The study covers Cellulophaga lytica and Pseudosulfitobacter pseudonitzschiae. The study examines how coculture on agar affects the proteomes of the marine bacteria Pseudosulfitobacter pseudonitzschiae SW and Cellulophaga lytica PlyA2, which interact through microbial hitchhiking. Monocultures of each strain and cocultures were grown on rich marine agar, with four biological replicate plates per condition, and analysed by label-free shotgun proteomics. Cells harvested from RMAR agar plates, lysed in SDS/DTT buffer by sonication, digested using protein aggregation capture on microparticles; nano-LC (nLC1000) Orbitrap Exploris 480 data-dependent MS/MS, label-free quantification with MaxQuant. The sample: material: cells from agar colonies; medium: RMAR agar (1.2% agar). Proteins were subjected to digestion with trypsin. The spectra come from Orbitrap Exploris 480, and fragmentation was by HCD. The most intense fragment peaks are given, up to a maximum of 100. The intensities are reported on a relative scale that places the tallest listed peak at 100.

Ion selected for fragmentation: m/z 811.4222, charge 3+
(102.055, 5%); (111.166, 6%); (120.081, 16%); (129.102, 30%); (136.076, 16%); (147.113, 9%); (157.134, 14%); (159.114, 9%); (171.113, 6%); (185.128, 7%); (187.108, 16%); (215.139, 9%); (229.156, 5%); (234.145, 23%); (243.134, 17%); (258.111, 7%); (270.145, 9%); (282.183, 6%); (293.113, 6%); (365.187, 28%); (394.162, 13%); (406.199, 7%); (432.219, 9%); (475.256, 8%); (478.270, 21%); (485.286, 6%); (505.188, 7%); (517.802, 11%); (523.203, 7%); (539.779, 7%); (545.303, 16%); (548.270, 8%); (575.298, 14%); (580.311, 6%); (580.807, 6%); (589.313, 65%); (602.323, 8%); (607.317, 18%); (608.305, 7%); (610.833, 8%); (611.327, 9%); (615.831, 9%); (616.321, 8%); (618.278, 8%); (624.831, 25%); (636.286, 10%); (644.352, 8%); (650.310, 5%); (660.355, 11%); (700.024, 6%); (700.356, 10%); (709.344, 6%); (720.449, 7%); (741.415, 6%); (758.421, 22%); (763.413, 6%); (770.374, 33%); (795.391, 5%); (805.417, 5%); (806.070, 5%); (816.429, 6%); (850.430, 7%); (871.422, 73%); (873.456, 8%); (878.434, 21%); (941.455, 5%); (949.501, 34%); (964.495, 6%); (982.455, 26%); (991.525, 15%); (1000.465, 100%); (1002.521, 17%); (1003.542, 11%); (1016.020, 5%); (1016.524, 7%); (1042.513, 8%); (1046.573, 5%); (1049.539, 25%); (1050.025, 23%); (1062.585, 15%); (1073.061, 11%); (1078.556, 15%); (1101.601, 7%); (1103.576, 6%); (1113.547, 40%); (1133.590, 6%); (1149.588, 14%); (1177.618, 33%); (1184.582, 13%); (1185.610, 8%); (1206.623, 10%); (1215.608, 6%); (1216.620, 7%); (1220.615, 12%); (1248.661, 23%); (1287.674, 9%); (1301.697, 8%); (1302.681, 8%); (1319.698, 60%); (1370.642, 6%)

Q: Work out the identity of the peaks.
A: imm E at 102.06 | y1-H2O at 129.10 | imm Y at 136.08 | y1 at 147.11 | int AI-CO at 157.13 | a2 at 159.11 | int IG at 171.11 | int AI at 185.13 | b2 at 187.11 | int IE-CO at 215.14 | y2 at 234.15 | int IE at 243.13 | int DAA at 258.11 | b3-H2O at 282.18 | int YE at 293.11 | y3 at 365.19 | int ETY at 394.16 | int YEL at 406.20 | b9++ at 475.26 | y4 at 478.27 | int ETYE at 523.20 | y9-H2O++ at 548.27 | b11-H2O++ at 580.31 | b11-NH3++ at 580.81 | b11++ at 589.31 | y5 at 607.32 | b12-H2O++ at 615.83 | b12-NH3++ at 616.32 | b12++ at 624.83 | b13++ at 660.36 | b7 at 720.45 | y6 at 770.37 | precursor-H2O+++ at 805.42 | y7 at 871.42 | b9 at 949.50 | y8-H2O at 982.46 | y8 at 1000.47 | b10 at 1062.59 | y9 at 1113.55 | b11 at 1177.62 | y10 at 1184.58 | precursor++ at 1216.62 | b12 at 1248.66 | b13-H2O at 1301.70 | b13-NH3 at 1302.68 | b13 at 1319.70 | y12 at 1370.64

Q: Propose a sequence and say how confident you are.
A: VSIGIHLNDLDAAIETYELMSK (very high)

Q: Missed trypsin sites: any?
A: No.